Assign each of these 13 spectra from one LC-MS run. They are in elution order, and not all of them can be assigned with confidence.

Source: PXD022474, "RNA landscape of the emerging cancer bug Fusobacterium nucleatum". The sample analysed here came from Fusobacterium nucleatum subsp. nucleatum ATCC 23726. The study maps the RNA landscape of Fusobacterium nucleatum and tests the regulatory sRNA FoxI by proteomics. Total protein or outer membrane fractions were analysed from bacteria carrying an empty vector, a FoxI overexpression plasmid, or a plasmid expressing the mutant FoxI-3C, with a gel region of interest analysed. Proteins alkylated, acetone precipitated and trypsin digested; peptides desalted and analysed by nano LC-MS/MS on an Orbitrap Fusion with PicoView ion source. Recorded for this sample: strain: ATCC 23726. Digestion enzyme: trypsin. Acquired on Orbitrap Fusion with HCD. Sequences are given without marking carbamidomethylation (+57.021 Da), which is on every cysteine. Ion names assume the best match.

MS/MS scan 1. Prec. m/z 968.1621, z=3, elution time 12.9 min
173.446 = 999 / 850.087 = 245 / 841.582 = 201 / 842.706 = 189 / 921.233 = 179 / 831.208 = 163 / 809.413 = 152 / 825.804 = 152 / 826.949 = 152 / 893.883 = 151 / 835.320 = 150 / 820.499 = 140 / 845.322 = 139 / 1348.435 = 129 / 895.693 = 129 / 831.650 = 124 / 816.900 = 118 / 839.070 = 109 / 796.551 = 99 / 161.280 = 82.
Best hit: no reliable match

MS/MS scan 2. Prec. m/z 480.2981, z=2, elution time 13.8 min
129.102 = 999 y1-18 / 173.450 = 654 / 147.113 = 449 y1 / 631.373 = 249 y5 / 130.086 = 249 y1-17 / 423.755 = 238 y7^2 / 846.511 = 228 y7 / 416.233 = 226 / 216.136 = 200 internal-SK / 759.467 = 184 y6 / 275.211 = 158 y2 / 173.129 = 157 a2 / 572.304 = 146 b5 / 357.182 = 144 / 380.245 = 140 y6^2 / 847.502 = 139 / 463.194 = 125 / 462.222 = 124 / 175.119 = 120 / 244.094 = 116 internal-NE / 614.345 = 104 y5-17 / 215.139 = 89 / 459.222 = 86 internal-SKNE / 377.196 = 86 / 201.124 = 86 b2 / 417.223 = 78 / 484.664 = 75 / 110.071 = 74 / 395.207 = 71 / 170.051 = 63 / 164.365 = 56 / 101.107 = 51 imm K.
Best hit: LSKNEIKK, probability 0.95
Order not fixed by the main ion series: N4-E5

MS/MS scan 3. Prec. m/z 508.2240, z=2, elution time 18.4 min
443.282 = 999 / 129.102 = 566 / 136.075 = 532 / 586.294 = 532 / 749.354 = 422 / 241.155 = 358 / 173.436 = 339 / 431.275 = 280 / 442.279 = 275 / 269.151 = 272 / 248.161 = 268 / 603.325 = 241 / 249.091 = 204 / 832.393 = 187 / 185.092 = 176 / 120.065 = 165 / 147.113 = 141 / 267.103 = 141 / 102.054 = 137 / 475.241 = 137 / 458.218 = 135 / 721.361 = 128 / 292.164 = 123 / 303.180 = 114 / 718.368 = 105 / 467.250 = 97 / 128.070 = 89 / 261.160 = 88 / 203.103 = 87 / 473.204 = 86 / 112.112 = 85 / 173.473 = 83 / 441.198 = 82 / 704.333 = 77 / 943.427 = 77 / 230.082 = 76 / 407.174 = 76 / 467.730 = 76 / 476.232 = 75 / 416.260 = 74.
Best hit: no reliable match

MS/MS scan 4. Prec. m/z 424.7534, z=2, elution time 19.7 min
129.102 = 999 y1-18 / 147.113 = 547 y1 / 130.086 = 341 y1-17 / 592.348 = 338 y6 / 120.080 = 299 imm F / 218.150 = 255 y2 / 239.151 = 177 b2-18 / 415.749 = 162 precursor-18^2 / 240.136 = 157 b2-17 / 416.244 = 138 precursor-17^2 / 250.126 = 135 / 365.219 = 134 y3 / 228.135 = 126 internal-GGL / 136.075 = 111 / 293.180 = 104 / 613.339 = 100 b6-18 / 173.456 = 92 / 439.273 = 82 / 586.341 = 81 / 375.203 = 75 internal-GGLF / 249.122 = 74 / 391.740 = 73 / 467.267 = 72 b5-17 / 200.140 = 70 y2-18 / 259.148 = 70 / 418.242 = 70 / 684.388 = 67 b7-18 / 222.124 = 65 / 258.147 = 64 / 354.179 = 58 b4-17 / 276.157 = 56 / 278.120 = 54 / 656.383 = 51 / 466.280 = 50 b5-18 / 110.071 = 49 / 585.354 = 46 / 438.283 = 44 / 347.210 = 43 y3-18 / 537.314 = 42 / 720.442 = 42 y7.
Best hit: QKGGLFAK, probability 0.95
Order not fixed by the main ion series: G3-L5

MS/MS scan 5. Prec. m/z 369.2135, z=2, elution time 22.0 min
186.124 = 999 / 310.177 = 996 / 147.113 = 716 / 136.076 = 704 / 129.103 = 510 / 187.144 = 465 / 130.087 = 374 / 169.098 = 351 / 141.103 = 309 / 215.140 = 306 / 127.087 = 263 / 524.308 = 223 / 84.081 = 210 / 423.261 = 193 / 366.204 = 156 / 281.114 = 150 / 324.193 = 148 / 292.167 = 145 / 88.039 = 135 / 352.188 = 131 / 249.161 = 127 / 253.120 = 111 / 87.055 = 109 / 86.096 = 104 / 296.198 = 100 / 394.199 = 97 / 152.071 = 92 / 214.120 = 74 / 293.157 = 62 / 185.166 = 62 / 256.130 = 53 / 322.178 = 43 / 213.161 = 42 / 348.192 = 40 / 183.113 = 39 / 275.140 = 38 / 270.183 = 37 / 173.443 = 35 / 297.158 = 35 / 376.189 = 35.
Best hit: unidentified

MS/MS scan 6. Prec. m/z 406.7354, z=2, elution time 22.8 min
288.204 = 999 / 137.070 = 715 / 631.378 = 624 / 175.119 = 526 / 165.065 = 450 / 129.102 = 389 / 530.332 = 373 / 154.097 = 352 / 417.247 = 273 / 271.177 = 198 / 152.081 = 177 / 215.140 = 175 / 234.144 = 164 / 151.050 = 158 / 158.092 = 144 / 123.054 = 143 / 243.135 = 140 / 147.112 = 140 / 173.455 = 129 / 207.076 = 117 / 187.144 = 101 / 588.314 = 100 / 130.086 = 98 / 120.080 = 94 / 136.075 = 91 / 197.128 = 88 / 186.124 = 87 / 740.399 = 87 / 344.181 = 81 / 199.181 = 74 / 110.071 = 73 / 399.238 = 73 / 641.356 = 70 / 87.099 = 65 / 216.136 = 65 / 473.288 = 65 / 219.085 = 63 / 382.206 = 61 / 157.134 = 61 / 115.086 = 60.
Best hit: not identified

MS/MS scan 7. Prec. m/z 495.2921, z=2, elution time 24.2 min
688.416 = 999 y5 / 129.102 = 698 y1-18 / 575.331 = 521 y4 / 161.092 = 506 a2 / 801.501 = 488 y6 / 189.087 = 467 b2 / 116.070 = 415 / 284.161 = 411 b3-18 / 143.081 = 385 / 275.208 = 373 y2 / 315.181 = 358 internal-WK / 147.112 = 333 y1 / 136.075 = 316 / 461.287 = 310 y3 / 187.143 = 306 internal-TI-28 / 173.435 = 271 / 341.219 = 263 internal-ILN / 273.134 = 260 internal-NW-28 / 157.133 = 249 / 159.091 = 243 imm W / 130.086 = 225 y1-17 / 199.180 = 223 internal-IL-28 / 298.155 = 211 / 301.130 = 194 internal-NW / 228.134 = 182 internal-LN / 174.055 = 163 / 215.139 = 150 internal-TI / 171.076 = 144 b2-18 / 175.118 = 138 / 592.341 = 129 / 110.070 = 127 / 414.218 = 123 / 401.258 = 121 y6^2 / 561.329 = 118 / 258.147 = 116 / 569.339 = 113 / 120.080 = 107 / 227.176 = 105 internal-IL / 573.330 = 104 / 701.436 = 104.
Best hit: STILNWKK, probability 0.98
Order not fixed by the main ion series: S1-T2

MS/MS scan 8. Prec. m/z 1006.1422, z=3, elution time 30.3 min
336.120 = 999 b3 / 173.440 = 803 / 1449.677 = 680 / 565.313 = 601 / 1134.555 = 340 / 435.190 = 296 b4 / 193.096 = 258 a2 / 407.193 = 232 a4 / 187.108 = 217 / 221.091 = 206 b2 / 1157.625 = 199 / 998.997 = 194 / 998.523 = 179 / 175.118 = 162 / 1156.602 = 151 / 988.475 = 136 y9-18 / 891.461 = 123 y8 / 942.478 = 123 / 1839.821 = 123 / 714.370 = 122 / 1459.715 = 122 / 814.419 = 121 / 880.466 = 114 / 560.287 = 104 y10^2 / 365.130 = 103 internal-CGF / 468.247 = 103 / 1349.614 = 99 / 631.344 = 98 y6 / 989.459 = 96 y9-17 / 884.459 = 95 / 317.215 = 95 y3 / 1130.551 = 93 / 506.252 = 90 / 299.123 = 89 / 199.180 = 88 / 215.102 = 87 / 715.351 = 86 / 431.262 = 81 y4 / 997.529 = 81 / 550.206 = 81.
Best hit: GYDVVCGFANDNINKETIDIM[+15.9949]AENGIK, probability 0.90
Order not fixed by the main ion series: G1-Y2, V5-T17, I18-D19, I20-M21, A22-E23, G25-K27

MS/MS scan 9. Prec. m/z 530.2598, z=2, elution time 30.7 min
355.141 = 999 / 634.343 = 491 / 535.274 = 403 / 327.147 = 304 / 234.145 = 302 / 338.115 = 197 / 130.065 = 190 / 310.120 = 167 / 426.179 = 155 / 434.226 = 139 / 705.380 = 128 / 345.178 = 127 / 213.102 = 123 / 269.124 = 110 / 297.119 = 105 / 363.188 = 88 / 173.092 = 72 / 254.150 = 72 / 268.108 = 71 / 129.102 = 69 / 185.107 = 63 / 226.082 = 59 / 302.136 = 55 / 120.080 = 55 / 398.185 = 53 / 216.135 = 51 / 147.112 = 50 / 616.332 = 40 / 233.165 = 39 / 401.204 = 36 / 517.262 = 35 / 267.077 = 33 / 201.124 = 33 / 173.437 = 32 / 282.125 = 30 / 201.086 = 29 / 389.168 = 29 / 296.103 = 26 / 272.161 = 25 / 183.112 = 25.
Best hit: no reliable match

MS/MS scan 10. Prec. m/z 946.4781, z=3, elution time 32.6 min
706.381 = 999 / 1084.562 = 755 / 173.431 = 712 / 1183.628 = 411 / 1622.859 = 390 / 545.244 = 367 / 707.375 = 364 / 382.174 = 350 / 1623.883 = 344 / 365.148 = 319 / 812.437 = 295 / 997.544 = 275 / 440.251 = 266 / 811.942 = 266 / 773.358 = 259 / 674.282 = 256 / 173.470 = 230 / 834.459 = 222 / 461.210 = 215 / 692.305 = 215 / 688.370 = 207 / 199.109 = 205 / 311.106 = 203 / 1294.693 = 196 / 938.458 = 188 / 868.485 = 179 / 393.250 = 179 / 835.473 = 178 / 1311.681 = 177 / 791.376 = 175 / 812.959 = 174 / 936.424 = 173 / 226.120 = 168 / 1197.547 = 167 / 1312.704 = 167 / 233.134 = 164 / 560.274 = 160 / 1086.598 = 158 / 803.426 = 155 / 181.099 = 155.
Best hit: no reliable match

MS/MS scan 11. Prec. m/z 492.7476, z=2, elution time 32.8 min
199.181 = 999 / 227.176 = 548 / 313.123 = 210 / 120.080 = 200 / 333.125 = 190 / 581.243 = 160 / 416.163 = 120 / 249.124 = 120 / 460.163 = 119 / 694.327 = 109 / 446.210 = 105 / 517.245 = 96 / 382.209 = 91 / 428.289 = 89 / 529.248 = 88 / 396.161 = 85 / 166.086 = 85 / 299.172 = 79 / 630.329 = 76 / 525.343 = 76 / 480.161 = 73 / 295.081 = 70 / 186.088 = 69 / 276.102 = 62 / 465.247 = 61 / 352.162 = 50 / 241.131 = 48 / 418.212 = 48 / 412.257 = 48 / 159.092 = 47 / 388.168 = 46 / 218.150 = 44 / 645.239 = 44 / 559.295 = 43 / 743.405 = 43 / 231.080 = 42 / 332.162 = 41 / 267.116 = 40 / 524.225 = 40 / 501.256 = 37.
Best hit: no peptide assigned

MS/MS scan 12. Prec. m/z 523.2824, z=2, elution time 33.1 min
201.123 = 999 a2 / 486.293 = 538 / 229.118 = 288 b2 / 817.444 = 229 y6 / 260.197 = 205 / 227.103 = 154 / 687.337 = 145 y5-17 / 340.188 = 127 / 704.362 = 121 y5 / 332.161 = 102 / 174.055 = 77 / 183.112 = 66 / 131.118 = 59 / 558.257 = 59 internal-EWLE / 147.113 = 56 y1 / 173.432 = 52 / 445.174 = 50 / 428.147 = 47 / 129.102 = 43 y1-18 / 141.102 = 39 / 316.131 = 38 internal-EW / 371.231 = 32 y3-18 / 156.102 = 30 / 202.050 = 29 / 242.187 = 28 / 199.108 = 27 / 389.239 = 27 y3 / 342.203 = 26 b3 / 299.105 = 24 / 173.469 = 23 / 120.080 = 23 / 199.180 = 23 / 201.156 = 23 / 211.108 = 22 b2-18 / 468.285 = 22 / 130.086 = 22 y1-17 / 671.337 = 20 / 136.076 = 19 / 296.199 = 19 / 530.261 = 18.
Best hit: EVLEWLEK, probability 0.30 or EVLEWELK, probability 0.10 or anything else, probability 0.60
The order of two neighbouring residues is in doubt.

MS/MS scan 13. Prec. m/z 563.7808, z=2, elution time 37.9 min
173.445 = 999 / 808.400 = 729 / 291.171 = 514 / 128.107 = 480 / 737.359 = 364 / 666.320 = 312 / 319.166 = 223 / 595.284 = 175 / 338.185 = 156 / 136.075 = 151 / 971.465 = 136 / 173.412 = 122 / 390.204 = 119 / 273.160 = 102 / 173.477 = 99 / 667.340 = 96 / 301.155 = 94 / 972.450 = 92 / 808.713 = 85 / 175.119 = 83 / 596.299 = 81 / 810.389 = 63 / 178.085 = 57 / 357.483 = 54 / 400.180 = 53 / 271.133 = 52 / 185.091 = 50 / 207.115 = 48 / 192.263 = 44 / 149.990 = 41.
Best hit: no peptide assigned